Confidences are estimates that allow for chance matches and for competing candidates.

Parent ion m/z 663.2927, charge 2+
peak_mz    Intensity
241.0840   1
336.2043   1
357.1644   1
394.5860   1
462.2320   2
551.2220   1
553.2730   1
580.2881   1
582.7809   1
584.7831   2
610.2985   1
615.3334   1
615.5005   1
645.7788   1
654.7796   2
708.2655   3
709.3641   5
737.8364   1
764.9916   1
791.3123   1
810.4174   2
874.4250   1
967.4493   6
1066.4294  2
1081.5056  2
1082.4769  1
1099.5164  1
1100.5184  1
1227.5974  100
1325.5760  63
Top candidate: SREPT(+79.97)GVEENK
Est. probability: 50%
Not ruled out: S(+79.97)REPTGVEENK, probability 40%
Species: Homo sapiens | Measured neutral mass: 1324.571 Da
Interpreted peaks, assuming the first: b6 708.2655, b5-H3PO4 553.2730, b6-H3PO4 610.2985, b7-H3PO4 709.3641, b9-H3PO4 967.4493, b10-H3PO4 1081.5056, precursor-NH3^2 654.7796, precursor 1325.5760

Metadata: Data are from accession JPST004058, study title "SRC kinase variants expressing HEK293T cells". The sample derives from Homo sapiens. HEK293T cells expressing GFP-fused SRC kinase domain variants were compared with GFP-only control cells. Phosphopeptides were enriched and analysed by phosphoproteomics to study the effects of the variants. Sample details: strain: HEK293T; material: cell lysate; extract: TiO2 phosphopeptide enrichment. enzyme=trypsin.